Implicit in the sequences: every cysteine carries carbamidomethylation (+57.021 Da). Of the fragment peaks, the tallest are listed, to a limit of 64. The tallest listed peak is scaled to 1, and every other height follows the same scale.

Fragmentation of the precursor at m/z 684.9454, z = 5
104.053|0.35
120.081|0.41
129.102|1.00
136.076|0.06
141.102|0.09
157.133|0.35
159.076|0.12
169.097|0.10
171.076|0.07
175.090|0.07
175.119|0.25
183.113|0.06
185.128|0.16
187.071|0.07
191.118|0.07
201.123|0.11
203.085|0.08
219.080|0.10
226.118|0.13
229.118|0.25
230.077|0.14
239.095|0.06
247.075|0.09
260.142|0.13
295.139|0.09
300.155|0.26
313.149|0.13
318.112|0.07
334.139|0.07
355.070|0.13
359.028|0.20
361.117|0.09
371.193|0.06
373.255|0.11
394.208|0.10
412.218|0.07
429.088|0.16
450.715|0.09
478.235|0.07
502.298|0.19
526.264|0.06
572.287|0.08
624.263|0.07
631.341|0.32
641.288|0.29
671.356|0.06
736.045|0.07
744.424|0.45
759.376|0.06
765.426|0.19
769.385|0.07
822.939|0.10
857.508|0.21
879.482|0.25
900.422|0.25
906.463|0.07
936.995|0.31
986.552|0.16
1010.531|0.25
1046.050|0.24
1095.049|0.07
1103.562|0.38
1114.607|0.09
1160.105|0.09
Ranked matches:
* MKPAGSVNDMALDAFDLDRMKQEILEEVVR (99%)
Formula: C146H242N40O48S3
Intensity explained: 75%
Bond coverage: 20 of 29
Protein: Ena/VASP-like protein (EVL, Q9UI08)
Protein positions: 364-393
Precursor neutral mass: 3419.691 Da
Peak assignments: 104.053 -> imm. M, 120.081 -> imm. F, 141.102 -> internal PA-28, 157.133 -> internal AL-28, 159.076 -> internal DA-28, 169.097 -> internal PA, 175.090 -> internal MA-28, 175.119 -> y1, 185.128 -> internal AL, 187.071 -> internal DA, 201.123 -> internal LD-28, 203.085 -> internal MA, 219.080 -> internal DM-28, 226.118 -> internal PAG, 229.118 -> internal LD, 230.077 -> internal ND, 247.075 -> internal DM, 260.142 -> b2, 300.155 -> internal ALD, 313.149 -> internal PAGS, 318.112 -> internal DMA, 334.139 -> internal DAF, 361.117 -> internal NDM, 371.193 -> internal QEI, 373.255 -> y3, 412.218 -> internal PAGSV, 450.715 -> b9^2, 502.298 -> y4, 526.264 -> internal PAGSVN, 572.287 -> b6, 631.341 -> y5, 671.356 -> b7, 736.045 -> y18^3, 744.424 -> y6, 765.426 -> y12^2, 822.939 -> y13^2, 857.508 -> y7, 879.482 -> y14^2, 900.422 -> b9, 936.995 -> y15^2, 986.552 -> y8, 1010.531 -> y16^2, 1046.050 -> y17^2, 1095.049 -> y18-17^2, 1103.562 -> y18^2, 1114.607 -> y9, 1160.105 -> y19^2

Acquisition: Source species: Homo sapiens. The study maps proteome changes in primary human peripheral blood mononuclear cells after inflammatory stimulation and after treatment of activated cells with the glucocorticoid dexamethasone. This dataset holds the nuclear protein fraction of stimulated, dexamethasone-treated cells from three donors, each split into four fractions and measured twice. Protein digestion was performed with trypsin. MS2 fragmentation method: HCD.